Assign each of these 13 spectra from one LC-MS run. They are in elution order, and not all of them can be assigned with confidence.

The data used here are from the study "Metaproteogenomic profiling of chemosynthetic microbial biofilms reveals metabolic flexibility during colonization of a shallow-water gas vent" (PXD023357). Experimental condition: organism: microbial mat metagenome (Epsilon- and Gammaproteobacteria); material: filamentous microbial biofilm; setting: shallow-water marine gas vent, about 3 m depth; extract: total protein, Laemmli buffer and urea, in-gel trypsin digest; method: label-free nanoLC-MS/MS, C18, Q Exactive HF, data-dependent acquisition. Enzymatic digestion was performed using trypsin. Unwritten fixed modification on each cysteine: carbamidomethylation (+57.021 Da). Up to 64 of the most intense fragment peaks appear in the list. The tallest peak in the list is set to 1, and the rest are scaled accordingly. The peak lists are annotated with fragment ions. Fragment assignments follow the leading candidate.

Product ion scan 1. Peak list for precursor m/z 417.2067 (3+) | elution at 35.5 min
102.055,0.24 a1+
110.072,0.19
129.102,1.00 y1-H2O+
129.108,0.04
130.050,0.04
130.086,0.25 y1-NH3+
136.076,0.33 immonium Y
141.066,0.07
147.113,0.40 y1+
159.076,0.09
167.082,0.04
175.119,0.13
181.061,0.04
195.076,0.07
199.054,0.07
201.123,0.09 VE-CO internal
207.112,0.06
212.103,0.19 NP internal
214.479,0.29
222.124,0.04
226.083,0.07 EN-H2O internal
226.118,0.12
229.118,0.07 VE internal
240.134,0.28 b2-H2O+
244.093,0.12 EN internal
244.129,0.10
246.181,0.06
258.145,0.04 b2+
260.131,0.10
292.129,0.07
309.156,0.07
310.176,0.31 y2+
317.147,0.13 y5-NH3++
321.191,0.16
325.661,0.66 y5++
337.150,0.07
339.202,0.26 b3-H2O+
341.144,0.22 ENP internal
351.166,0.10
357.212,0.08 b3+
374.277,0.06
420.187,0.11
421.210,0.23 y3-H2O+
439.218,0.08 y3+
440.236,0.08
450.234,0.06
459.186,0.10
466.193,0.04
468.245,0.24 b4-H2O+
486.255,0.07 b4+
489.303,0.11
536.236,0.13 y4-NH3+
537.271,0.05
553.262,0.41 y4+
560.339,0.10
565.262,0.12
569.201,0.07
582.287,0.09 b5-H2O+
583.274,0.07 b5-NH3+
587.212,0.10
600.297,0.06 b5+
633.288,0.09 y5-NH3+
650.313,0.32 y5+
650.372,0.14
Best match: EKVENPNEYK, almost certain, 99%

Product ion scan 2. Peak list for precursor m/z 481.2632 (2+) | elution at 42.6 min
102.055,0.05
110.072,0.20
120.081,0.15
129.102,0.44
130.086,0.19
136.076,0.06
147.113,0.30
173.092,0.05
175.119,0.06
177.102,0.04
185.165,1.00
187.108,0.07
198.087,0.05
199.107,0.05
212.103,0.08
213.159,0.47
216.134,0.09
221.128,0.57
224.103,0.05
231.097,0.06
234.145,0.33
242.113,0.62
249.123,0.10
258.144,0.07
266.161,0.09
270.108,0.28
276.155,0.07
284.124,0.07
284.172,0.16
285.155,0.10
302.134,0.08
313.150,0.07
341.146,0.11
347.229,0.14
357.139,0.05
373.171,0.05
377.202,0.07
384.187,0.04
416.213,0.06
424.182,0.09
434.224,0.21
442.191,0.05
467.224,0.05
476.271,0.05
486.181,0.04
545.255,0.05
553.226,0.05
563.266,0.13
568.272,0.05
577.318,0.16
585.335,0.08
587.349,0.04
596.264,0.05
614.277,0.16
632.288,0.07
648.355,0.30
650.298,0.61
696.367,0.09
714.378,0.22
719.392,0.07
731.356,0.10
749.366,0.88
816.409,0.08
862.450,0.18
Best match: no confident match

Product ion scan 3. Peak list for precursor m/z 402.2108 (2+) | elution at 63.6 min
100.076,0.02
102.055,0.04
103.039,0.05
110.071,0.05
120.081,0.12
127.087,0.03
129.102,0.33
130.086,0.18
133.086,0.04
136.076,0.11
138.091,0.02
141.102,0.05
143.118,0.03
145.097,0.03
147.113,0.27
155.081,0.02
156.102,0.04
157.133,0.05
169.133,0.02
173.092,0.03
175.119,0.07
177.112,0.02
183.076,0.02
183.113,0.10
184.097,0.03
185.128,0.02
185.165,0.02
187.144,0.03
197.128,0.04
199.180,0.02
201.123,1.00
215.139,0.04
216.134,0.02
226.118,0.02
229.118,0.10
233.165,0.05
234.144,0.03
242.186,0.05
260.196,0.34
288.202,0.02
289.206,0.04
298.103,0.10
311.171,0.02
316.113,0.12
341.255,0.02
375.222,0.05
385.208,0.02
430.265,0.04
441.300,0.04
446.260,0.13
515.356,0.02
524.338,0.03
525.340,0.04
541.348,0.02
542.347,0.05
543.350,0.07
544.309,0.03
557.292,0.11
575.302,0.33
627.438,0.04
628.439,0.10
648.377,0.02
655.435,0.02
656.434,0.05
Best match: unassigned

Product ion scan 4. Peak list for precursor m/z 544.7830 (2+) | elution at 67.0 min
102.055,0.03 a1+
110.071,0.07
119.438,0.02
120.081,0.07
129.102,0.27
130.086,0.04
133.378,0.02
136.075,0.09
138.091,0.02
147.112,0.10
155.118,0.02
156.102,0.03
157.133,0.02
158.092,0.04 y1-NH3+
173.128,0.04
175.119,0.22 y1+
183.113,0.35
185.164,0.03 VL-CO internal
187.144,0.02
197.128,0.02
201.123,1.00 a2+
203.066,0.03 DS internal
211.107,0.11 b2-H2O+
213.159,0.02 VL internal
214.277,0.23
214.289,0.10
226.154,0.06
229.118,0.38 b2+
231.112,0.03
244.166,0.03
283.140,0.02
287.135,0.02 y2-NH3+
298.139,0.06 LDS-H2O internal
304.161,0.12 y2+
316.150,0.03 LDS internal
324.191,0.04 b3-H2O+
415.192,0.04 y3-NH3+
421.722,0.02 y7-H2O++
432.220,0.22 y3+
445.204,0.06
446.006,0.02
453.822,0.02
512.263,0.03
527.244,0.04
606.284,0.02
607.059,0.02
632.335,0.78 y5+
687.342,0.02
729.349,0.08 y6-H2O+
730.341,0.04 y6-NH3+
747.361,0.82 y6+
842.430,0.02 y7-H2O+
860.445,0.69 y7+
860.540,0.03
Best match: EVLDSLQER, highly likely, 95%

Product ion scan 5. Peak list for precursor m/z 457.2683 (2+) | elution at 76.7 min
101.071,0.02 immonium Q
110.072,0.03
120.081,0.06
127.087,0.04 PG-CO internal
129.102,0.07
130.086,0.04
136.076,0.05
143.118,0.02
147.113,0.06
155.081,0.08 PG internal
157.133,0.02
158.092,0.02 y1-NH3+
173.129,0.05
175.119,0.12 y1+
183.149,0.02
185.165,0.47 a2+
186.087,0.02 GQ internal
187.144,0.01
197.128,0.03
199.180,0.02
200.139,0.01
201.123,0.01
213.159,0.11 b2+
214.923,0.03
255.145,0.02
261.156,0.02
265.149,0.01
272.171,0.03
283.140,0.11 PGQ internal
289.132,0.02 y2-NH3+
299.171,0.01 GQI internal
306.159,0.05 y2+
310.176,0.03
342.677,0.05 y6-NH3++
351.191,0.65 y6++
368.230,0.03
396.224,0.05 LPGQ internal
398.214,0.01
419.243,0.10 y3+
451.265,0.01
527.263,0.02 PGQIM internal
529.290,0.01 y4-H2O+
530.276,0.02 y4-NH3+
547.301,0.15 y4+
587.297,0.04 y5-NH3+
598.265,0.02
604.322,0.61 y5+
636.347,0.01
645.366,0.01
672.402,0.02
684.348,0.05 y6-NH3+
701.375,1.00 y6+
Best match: VLPGQIMR, highly likely, 95%

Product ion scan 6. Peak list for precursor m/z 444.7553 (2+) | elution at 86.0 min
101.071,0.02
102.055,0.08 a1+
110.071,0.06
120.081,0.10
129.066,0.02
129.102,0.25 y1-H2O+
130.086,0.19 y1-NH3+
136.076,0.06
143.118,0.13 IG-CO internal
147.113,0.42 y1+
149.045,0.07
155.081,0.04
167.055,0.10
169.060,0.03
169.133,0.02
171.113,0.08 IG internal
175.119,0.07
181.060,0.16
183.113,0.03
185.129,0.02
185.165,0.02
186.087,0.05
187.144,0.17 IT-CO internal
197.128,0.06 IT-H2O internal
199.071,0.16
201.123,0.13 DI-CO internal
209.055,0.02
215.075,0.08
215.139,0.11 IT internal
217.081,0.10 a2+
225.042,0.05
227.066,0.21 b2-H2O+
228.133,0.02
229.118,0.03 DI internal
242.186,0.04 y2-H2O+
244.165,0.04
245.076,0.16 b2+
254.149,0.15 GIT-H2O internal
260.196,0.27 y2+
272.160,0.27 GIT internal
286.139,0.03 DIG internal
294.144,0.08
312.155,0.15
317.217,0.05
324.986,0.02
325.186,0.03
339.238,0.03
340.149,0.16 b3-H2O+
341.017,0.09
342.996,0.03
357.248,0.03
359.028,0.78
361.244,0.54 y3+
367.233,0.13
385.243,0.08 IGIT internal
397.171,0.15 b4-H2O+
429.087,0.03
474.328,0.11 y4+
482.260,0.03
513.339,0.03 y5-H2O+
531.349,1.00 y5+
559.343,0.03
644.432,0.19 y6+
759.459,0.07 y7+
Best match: EDIGITLK, almost certain, 99%

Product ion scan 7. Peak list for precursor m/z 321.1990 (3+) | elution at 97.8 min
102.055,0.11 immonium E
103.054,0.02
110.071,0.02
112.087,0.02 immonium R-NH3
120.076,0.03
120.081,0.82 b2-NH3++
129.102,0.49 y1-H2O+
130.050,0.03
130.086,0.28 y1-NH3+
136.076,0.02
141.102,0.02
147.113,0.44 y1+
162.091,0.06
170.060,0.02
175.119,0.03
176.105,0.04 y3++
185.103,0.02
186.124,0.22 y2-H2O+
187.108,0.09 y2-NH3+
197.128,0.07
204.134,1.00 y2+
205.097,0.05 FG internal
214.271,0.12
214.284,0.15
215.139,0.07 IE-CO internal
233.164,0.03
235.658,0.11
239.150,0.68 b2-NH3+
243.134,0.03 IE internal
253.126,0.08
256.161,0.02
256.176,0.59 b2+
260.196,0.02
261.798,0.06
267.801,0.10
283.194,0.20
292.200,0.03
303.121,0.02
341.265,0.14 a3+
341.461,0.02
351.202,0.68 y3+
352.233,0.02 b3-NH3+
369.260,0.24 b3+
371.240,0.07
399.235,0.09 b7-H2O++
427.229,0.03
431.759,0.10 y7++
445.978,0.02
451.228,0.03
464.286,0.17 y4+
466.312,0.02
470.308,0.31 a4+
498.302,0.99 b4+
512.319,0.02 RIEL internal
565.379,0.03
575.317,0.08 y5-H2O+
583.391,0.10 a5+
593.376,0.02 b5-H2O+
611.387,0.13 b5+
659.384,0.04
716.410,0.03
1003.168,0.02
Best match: VRIELFGK, almost certain, 98%

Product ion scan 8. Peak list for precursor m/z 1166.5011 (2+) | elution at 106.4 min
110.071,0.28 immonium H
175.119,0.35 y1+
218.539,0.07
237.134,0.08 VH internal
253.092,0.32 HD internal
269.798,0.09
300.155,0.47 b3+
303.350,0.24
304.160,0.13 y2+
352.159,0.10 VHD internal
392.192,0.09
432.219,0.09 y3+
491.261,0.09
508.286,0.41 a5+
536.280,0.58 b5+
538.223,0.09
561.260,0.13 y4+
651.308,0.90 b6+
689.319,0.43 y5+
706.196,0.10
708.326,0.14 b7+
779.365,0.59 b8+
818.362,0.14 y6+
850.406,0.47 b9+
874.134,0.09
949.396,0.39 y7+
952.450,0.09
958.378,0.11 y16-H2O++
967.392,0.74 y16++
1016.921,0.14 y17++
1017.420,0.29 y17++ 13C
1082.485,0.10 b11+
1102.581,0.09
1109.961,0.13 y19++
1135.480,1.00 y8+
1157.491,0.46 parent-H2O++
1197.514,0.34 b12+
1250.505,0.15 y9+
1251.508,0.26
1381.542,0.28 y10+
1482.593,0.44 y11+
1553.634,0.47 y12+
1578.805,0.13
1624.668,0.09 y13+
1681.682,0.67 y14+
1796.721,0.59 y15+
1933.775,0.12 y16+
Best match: IGEVHDGAATMDWMEQEQER, almost certain, 99%

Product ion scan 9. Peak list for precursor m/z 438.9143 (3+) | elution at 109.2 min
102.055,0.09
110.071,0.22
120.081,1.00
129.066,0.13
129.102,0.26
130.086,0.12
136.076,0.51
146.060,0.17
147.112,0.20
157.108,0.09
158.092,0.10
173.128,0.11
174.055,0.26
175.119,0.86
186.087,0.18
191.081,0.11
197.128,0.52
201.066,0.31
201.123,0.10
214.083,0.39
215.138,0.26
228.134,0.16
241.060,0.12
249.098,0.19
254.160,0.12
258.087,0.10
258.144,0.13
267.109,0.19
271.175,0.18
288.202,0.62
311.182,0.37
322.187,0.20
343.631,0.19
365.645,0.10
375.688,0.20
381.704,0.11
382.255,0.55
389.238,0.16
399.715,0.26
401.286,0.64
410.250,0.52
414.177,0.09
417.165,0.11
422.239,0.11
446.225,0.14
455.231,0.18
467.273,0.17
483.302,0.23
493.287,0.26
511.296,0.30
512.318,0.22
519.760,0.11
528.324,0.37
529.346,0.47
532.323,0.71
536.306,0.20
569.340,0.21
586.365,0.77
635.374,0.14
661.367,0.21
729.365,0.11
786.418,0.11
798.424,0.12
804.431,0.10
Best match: no reliable match

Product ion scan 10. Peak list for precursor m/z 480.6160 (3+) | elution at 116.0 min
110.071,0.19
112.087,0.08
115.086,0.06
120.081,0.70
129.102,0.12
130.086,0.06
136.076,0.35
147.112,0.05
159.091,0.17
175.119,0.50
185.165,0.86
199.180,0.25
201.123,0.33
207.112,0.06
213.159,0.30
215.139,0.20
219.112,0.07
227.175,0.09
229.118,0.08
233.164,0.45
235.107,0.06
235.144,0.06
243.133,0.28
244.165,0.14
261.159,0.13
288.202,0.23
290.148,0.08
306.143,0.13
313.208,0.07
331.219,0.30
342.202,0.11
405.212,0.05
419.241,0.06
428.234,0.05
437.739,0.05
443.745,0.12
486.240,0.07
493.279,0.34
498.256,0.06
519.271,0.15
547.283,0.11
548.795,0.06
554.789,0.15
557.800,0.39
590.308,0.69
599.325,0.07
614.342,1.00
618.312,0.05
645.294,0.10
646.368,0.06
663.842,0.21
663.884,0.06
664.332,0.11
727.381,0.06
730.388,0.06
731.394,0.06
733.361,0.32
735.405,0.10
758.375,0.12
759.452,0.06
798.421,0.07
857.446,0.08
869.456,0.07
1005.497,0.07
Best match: no reliable match

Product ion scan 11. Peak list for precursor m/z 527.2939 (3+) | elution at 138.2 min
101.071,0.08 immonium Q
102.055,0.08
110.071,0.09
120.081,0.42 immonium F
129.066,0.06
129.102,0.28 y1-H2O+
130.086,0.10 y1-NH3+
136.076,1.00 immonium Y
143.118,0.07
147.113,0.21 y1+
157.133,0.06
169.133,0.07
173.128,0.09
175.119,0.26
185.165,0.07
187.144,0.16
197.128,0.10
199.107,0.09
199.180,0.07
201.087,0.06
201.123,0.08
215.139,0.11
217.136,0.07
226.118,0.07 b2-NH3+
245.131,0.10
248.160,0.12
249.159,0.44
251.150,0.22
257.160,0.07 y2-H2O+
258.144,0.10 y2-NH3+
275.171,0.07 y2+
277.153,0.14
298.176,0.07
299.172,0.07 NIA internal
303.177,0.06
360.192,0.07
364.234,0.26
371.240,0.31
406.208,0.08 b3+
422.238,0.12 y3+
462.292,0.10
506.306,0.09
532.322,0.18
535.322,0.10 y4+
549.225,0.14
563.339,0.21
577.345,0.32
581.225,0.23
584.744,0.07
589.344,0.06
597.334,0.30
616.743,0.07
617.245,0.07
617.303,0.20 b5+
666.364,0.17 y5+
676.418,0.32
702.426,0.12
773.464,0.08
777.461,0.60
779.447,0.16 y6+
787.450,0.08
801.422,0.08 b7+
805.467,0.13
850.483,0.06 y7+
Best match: NKYPNIAIMLFQK, about even, 50% / NKYPNLAIMLFQK, about even, 50%
I/L variants: identical fragment masses.

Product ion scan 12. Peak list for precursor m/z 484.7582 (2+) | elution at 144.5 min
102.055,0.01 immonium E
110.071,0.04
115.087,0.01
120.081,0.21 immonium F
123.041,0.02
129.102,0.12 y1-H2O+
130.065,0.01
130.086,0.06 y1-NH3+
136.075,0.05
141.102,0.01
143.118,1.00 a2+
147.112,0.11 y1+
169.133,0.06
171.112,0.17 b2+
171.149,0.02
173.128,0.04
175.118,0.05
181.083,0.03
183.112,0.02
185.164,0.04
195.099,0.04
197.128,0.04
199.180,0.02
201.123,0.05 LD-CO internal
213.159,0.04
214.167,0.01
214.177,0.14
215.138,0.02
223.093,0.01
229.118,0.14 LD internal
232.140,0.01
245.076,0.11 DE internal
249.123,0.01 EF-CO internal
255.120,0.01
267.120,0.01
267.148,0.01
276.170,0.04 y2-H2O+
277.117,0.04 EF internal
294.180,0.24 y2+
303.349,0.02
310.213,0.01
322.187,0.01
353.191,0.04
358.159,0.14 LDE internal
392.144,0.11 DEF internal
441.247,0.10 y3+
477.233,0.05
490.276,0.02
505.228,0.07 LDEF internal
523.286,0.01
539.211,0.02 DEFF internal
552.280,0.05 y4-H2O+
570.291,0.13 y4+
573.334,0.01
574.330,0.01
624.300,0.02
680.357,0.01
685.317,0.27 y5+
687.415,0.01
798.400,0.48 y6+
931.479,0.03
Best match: GILDEFFK, highly likely, 95%

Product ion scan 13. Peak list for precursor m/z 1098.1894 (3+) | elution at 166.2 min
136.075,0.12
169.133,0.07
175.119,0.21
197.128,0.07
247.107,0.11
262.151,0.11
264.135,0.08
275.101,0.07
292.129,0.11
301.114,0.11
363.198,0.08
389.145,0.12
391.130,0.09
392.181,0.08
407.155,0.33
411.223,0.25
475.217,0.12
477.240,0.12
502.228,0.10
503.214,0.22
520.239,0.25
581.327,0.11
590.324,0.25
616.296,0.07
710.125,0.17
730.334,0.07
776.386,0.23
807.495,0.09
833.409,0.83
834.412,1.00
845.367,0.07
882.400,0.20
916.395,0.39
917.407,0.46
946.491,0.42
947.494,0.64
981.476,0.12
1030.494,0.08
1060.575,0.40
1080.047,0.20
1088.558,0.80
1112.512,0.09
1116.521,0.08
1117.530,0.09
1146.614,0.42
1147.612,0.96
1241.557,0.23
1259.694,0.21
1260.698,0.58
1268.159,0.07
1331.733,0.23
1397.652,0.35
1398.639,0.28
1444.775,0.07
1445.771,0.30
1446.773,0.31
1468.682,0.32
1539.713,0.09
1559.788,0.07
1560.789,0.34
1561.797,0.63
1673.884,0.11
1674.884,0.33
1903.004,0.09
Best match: unidentified